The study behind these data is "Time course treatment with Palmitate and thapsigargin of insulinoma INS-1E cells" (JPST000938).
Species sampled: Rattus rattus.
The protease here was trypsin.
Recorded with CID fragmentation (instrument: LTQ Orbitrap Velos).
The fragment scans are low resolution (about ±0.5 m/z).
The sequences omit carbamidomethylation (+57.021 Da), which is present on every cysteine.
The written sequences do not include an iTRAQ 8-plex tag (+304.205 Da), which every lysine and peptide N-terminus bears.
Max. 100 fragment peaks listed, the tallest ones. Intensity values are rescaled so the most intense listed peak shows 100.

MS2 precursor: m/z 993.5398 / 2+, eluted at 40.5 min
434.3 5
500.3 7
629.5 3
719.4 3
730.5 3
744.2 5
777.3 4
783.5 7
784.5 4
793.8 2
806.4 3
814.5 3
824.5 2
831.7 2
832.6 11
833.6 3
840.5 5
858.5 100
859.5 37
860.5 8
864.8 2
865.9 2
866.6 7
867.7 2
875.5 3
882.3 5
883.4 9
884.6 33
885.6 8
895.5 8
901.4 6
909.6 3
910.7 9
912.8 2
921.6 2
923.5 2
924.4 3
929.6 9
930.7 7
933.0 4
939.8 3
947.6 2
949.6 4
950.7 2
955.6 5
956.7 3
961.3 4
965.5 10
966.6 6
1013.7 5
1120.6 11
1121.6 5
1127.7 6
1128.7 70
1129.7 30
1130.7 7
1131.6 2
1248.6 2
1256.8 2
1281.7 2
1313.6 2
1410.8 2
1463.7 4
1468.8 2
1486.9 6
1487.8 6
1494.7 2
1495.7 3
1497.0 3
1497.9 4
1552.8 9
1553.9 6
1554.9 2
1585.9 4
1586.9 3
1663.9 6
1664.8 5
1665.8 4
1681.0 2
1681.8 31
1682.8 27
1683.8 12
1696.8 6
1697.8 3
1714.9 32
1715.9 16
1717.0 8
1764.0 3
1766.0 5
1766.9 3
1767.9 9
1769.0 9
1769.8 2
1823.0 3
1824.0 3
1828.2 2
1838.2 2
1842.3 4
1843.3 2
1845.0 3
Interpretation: EKFDGATEVEPR
Reliability: very high, 99%
Could also be: -
Formula: C73[13C]14H140N22[15N]2O28 | Theoretical neutral mass: 1985.0679 Da | Error: -1.5 ppm | Intensity explained: 50% | Bond coverage: 9 of 11 | Neutral mass: 1985.065 Da | Order taken from the database: G5-A6, P11-R12
Labelled peaks: [(434.3, "b1"), (500.3, "y4"), (629.5, "y5"), (730.5, "y6"), (783.5, "y7-18"), (784.5, "y7-18 iso1"), (840.5, "y8-18"), (858.5, "y8"), (859.5, "y8 iso1"), (866.6, "b2"), (867.7, "b2 iso1"), (1013.7, "b3"), (1120.6, "y10"), (1121.6, "y10 iso1"), (1128.7, "b4"), (1129.7, "b4 iso1"), (1256.8, "b6"), (1468.8, "b8-18"), (1486.9, "b8"), (1487.8, "b8 iso1"), (1552.8, "y11"), (1553.9, "y11 iso1"), (1585.9, "b9"), (1586.9, "b9 iso1"), (1696.8, "b10-18"), (1714.9, "b10"), (1715.9, "b10 iso1")]